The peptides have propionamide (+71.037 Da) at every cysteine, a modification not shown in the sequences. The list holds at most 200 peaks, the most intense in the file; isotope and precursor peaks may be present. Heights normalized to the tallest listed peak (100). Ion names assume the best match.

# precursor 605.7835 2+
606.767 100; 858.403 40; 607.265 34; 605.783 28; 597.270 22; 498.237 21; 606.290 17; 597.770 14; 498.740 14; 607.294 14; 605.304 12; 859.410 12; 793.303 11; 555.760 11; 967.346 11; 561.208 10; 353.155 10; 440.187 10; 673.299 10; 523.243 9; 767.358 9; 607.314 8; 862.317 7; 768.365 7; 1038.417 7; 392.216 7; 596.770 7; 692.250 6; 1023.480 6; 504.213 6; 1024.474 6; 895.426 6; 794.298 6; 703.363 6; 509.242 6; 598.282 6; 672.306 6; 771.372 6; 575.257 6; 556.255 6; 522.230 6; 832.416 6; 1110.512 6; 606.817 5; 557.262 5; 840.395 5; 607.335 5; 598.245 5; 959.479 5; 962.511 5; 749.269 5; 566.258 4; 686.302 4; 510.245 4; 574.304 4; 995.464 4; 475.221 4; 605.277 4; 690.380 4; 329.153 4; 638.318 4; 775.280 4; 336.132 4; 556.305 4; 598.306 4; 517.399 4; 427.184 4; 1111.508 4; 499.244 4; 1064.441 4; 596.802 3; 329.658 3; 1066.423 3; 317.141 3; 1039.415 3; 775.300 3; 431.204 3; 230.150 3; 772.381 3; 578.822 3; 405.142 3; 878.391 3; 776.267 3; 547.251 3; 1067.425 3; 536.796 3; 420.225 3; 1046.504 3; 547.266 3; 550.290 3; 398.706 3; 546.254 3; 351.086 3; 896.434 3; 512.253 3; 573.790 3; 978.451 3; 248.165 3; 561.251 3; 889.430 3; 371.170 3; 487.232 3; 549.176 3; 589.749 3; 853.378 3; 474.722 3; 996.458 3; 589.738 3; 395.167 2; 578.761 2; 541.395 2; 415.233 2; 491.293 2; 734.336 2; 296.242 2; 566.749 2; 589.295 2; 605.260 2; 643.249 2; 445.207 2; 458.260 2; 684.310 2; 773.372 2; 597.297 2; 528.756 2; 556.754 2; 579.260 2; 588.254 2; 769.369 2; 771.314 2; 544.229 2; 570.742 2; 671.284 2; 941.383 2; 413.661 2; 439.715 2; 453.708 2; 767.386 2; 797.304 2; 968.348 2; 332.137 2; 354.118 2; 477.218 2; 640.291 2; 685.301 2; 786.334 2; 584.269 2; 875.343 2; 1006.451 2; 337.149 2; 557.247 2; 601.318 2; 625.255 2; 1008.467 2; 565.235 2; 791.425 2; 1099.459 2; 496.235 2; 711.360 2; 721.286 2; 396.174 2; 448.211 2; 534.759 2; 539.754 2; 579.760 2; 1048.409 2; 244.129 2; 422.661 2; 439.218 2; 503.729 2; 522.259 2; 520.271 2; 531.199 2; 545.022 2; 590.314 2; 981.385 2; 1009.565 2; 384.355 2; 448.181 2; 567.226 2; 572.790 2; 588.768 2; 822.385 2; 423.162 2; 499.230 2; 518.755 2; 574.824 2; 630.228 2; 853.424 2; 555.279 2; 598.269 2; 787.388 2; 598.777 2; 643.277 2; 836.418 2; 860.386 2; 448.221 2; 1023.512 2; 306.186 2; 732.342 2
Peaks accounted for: 248.165 [y(2)+ +TK] | 509.242 [y(4)+ +CS] | 672.306 [y(5)+ +Y] | 771.372 [y(6)+ +V] | 858.403 [y(7)+ +S] | 995.464 [y(8)+ +H] | 498.237 [y(8)++] | 353.155 [b(3)+ +TNH] | 440.187 [b(4)+ +S] | 1064.441 [b(9)+] | 230.150 [y(2)-H2O+] | 840.395 [y(7)-H2O+] | 978.451 [y(8)-NH3+] | 546.254 [y(9)-H2O++] | 336.132 [b(3)-NH3+] | 522.230 [b(5)-NH3+] | 684.310 [b(6)-H2O+] | 685.301 [b(6)-NH3+] | 596.770 [p-H2O++] | 597.270 [p-NH3++] | 605.783 [p++] | 487.232 [internal HSVY] | 498.740 [y(8)++ isotope] | 499.244 [y(8)++ 2nd isotope] | 510.245 [y(4)+ isotope] | 597.770 [p-NH3++ isotope] | 598.269 [p-NH3++ 2nd isotope] | 606.290 [p++ isotope] | 772.381 [y(6)+ isotope] | 859.410 [y(7)+ isotope]
Peptide: TNHSVYCSTK (0.99)
Chemical formula: C50H79N15O18S
Precursor mass error: +6.3 ppm
Intensity explained: 27%
Source protein: L-xylulose reductase (DCXR, Q7Z4W1)
Protein positions: 144-153
Observed mass: 1209.552 Da

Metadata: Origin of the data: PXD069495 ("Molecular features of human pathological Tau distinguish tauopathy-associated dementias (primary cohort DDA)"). Sample from Homo sapiens. Experimental condition: material: cerebral cortex; clinical group: Alzheimer disease; extract: sarkosyl-insoluble fraction. Protein digestion was performed with trypsin. Tandem mass spectra were obtained on timsTOF Pro.